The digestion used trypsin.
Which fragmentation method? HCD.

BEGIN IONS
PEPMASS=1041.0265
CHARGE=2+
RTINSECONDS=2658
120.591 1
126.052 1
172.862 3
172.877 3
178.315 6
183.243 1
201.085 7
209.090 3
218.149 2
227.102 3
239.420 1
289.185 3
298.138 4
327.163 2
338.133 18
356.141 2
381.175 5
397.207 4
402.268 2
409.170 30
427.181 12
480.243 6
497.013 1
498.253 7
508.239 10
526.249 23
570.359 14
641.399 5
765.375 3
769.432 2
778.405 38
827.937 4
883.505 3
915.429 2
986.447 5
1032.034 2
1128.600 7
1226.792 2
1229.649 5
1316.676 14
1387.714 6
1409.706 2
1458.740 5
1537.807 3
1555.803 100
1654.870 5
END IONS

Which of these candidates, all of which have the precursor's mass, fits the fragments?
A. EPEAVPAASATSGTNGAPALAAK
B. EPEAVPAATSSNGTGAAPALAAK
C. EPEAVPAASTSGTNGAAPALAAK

C
The number of matched b and y ions is 18 for A, 18 for B and 20 for C.

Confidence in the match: almost certain
Peaks accounted for: y2 at 218.149 | y3 at 289.185 | y4 at 402.268 | y6 at 570.359 | y7 at 641.399 | y10 at 883.505 | y13 at 1128.600 | y14 at 1229.649 | y15 at 1316.676 | y16 at 1387.714 | y17 at 1458.740 | y18 at 1555.803 | y18++ at 778.405 | y19 at 1654.870 | y19++ at 827.937 | b2 at 227.102 | b3 at 356.141 | b4 at 427.181 | b5 at 526.249 | b8 at 765.375 | b2-H2O at 209.090 | b3-H2O at 338.133 | b4-H2O at 409.170 | b5-H2O at 508.239 | a5 at 498.253 | int EA at 201.085 | int PEA at 298.138 | int PAAS at 327.163 | int PEAV at 397.207